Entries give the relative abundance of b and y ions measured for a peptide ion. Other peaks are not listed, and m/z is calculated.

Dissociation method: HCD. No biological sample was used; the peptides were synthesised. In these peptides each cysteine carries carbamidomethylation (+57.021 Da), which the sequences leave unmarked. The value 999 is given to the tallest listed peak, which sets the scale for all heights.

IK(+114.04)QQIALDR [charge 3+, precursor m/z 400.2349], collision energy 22
<pre>
[175.12,70] [y1]
[202.12,20] [y3++]
[237.64,40] [y4++]
[242.65,10] [b3++]
[290.15,70] [y2]
[306.68,110] [b4++]
[356.23,50] [b2]
[363.22,50] [b5++]
[398.74,10] [b6++]
[403.23,370] [y3]
[422.24,10] [y7++]
[474.27,999] [y4]
[484.29,50] [b3]
[543.31,10] [y8++]
[587.35,100] [y5]
[612.35,400] [b4]
[725.43,40] [b5]
[796.47,10] [b6]
</pre>

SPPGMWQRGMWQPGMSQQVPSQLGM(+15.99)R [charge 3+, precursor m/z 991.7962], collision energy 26
<pre>
[175.12,140] [y1]
[185.09,390] [b2]
[282.14,90] [b3]
[339.17,40] [b4]
[379.18,90] [y3]
[402.71,90] [y7++]
[470.21,40] [b5]
[492.26,50] [y4]
[620.32,40] [y5]
[657.80,50] [b11++]
[721.83,250] [b12++]
[766.37,430] [y14++]
[804.40,999] [y7]
[830.40,40] [y15++]
[864.38,110] [b15++]
[903.47,170] [y8]
[907.90,40] [b16++]
[971.93,50] [b17++]
[997.47,30] [b9]
[1031.53,180] [y9]
[1035.96,70] [b18++]
[1085.49,120] [b19++]
[1128.51,90] [b10]
[1177.54,30] [b21++]
[1246.62,150] [y11]
[1314.59,160] [b11]
[1377.66,60] [y12]
[1395.15,180] [y24++]
[1442.65,460] [b12]
[1443.67,559] [y25++]
[1531.74,180] [y14]
</pre>

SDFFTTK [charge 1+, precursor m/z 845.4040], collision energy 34
<pre>
[147.11,290] [y1]
[203.07,200] [b2]
[248.16,519] [y2]
[349.21,759] [y3]
[350.13,999] [b3]
[496.28,350] [y4]
[497.20,170] [b4]
[598.25,140] [b5]
[643.34,410] [y5]
[758.37,30] [y6]
</pre>

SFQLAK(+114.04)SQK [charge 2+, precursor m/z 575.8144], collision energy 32
<pre>
[147.11,100] [y1]
[235.11,350] [b2]
[275.17,50] [y2]
[338.19,20] [y5++]
[362.20,360] [y3]
[363.17,390] [b3]
[458.76,60] [y7++]
[476.25,80] [b4]
[532.30,40] [y8++]
[547.29,60] [b5]
[604.34,390] [y4]
[675.38,939] [y5]
[788.46,999] [y6]
[916.52,490] [y7]
</pre>

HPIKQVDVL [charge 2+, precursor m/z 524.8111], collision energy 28
<pre>
[132.10,160] [y1]
[231.17,230] [y2]
[235.12,280] [b2]
[346.20,30] [y3]
[348.20,70] [b3]
[352.22,160] [b6++]
[409.73,959] [b7++]
[445.27,789] [y4]
[456.28,579] [y8++]
[459.26,999] [b8++]
[476.30,30] [b4]
[604.36,80] [b5]
[701.42,90] [y6]
[703.42,240] [b6]
[814.50,140] [y7]
[818.45,380] [b7]
[911.56,609] [y8]
[917.52,90] [b8]
</pre>

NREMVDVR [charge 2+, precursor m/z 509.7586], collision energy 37
<pre>
[175.12,170] [y1]
[271.15,30] [b2]
[274.19,999] [y2]
[389.21,20] [y3]
[400.19,20] [b3]
[488.28,10] [y4]
[531.23,30] [b4]
[619.32,30] [y5]
[630.30,40] [b5]
[745.33,569] [b6]
[748.37,50] [y6]
</pre>

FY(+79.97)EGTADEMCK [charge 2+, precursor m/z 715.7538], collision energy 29
<pre>
[147.11,180] [y1]
[307.14,290] [y2]
[391.11,999] [b2]
[438.18,210] [y3]
[520.15,400] [b3]
[567.23,250] [y4]
[577.17,60] [b4]
[682.25,240] [y5]
[753.29,320] [y6]
[854.34,160] [y7]
[911.36,839] [y8]
[1040.40,989] [y9]
[1283.43,340] [y10]
</pre>

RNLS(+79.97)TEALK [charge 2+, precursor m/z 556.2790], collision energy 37
<pre>
[147.11,999] [y1]
[260.20,410] [y2]
[271.15,60] [b2]
[331.23,200] [y3]
[384.24,70] [b3]
[561.32,40] [y5]
[781.32,180] [b6]
[852.36,150] [b7]
[965.45,30] [b8]
</pre>